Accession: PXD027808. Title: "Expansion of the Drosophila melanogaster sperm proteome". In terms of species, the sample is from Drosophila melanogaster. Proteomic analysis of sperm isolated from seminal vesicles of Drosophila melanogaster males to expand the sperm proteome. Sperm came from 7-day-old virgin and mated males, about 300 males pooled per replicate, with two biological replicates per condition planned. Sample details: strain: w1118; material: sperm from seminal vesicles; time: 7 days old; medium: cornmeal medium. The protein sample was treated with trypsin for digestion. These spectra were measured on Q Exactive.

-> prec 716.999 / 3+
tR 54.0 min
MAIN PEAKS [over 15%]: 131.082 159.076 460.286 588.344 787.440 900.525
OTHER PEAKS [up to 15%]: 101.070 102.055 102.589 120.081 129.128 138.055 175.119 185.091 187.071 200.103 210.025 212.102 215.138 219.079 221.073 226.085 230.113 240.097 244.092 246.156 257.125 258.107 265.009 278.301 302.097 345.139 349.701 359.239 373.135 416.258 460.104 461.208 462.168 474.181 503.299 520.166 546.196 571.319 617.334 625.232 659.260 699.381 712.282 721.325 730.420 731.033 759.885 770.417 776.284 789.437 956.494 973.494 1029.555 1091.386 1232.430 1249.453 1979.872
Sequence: SAADEGQAM[Oxidation]ENEIAQQTIAR (firm, 99%)
Mods: oxidation on M9
Molecular formula: C85H141N27O36S
Calculated monoisotopic mass: 2147.9753 Da
Intensity explained: 78%
Stretches of unproven order: S1-A2, G6-Q7, A8-N11, A14-Q15
Ions assigned: 787.440 is y7, 900.525 is y8, 588.344 is y5, 159.076 is b2, 131.082 is a2, 460.286 is y4, 175.119 is y1, 246.156 is y2, 770.417 is y7-NH3, 345.139 is b4, 659.260 is b7, 102.055 is Imm-E, 1249.453 is b12, 699.381 is y6-NH3, 230.113 is b3, 373.135 is internal ENE, 1232.430 is b12-NH3, 1029.555 is y9, 101.070 is Imm-Q, 359.239 is y3, 474.181 is b5, 219.079 is internal AM[Oxidation], 712.282 is b8-H2O, 187.071 is internal AD, 520.166 is internal M[Oxidation]ENE, 244.092 is internal EN, 349.701 is y6-H2O(2+), 257.125 is internal QQ, 302.097 is internal DEG, 571.319 is y5-NH3, 212.102 is b3-H2O, 215.138 is internal TI, 258.107 is internal AAD, 200.103 is internal QA